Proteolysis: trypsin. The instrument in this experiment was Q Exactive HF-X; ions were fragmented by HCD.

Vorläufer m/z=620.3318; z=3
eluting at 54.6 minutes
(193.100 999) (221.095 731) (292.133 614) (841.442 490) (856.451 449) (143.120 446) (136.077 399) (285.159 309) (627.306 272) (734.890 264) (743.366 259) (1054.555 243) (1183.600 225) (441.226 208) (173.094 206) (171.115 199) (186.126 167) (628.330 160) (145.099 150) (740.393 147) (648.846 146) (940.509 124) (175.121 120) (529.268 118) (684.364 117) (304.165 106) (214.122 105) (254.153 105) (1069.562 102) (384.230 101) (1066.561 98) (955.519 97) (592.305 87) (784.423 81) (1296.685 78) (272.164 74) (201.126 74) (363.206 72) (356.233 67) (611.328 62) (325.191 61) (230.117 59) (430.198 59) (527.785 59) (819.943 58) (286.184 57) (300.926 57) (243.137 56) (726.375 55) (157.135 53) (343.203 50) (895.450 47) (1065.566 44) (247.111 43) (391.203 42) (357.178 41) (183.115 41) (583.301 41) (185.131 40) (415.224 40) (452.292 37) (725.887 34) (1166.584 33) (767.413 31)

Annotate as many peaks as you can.
immonium Y	136.077
AV-CO internal	143.120
TA-CO internal	145.099
AL-CO internal	157.135
AV internal	171.115
TA internal	173.094
y1	175.121
VT-H2O internal	183.115
AL internal	185.131
NV-CO internal	186.126
a2	193.100
VT internal	201.126
NV internal	214.122
b2	221.095
LE internal	243.137
AVT-H2O internal	254.153
AVT internal	272.164
b3	292.133
y2	304.165
AVTA internal	343.203
LEN internal	357.178
a4	363.206
b4	391.203
TALE internal	415.224
y3	441.226
y8²⁺	527.785
y9-H2O²⁺	583.301
y9²⁺	592.305
y4	627.306
y10²⁺	648.846
y11²⁺	684.364
y12-H2O²⁺	725.887
y12-NH3²⁺	726.375
y12²⁺	734.890
y5	740.393
y13²⁺	784.423
y14²⁺	819.943
y6	841.442
y7	940.509
y8	1054.555
y9	1183.600
y10	1296.685

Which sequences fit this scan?
GYAVTALENVTLWHER
Match probability: 0.90
Also possible: n/a